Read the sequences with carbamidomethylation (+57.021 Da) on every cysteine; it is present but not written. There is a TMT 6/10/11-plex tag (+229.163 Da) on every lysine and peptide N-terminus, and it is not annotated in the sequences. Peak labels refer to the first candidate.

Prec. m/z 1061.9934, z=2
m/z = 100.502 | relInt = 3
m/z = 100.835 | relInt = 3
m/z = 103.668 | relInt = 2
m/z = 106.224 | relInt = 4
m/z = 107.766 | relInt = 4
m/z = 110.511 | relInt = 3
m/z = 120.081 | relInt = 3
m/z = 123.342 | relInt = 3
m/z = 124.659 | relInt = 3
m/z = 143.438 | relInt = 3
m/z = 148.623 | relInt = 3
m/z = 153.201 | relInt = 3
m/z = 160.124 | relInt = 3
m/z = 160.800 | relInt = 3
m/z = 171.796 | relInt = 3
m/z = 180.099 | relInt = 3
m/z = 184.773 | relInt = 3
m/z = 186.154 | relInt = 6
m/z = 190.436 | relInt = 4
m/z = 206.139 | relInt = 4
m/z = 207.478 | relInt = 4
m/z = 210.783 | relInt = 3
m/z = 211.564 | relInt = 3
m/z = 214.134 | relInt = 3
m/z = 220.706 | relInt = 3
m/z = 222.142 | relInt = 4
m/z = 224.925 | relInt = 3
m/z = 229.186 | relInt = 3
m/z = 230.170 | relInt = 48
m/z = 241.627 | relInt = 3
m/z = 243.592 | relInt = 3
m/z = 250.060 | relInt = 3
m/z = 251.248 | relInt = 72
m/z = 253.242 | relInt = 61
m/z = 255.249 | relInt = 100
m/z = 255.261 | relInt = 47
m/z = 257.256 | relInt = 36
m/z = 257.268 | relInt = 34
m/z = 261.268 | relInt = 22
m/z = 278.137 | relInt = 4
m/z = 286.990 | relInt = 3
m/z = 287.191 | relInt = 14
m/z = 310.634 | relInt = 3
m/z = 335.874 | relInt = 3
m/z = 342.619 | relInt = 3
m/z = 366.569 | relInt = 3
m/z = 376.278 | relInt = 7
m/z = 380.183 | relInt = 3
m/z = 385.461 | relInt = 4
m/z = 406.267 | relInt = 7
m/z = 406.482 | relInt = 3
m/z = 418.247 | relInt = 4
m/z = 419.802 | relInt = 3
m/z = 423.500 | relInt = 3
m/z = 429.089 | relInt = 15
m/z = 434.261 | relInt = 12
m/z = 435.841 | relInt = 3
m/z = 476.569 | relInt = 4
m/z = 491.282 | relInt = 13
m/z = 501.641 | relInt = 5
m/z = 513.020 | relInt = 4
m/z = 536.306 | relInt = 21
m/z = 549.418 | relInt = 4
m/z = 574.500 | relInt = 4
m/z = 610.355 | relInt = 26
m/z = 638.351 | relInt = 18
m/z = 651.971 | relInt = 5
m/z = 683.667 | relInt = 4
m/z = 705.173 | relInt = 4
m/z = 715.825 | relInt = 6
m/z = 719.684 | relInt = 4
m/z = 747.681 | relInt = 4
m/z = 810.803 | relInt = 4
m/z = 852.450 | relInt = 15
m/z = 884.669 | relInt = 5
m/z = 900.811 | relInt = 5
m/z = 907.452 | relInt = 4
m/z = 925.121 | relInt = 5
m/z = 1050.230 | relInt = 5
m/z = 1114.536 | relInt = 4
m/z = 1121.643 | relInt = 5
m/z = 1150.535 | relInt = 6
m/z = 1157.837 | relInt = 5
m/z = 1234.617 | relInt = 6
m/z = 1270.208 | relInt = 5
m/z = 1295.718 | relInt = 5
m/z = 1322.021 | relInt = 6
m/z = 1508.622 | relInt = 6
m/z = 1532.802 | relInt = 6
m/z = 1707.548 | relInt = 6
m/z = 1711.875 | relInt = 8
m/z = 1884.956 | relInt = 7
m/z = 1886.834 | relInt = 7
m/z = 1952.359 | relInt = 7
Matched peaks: {"y1 +K": 376.278, "y2 +C": 536.306, "b1 +G": 287.191, "b2 +F": 434.261, "b3 +G": 491.282, "b4 +F": 638.351, "b6 +VD": 852.450, "b8 +FD": 1114.536, "a2": 406.267, "a4": 610.355, "imm(F)": 120.081, "tag ion": 230.170}
Likeliest peptide: GFGFVDFDNEDDCK - probable
Elemental formula: C88[13C]8H137N19[15N]2O31S
Monoisotopic mass: 2121.9719 Da
Share of listed intensity explained: 22%
Bond coverage: 8 of 13
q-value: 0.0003
Precursor neutral mass: 2121.972 Da

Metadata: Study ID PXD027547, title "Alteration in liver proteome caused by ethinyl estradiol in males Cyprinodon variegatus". Species of origin: Cyprinodon variegatus. Liver proteins extracted in urea/thiourea/CHAPS by sonication, acetone precipitated, trypsin digested, TMT10-plex labelled, pooled, high-pH reversed-phase fractionated into 8 fractions; nanoLC (EASY-nLC) ESI-MS/MS on LTQ Orbitrap Elite. Recorded for this sample: run type: fraction series; material: liver; sex: male; TMT mix: 5 ethinyl estradiol 100 ng/L pools and 5 solvent control (DMSO) pools; time: 7 days exposure. Proteolysis: trypsin. Spectra were acquired on LTQ Orbitrap Elite.